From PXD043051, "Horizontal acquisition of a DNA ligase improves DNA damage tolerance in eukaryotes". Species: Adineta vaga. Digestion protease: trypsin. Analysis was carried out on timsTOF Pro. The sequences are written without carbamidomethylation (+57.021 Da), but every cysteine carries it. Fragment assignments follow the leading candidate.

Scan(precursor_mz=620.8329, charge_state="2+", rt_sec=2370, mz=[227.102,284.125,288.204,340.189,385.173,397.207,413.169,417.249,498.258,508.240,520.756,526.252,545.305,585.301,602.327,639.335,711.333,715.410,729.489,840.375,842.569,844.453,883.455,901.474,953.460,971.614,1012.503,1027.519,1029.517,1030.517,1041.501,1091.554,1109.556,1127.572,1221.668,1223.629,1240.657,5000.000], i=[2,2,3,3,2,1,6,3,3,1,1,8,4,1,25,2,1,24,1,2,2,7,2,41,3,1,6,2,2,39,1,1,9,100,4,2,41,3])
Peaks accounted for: 1127.572 is y10 | 901.474 is y8 | 1240.657 is prec | 1030.517 is y9 | 602.327 is y5 | 715.410 is y6 | 1109.556 is y10-H2O | 526.252 is b5 | 844.453 is y7 | 413.169 is internal-PEGE | 1012.503 is y9-H2O | 545.305 is y4 | 498.258 is a5 | 288.204 is y2 | 417.249 is y3 | 340.189 is b3 | 953.460 is b9 | 227.102 is internal-PE | 284.125 is internal-PEG | 639.335 is b6 | 508.240 is b5-H2O | 585.301 is y5-NH3 | 397.207 is b4
Ranking:
- LPEGELGQEIR, probability 0.99
Formula: C53H89N15O19
Theoretical neutral mass: 1239.6459 Da
Error: +4.3 ppm
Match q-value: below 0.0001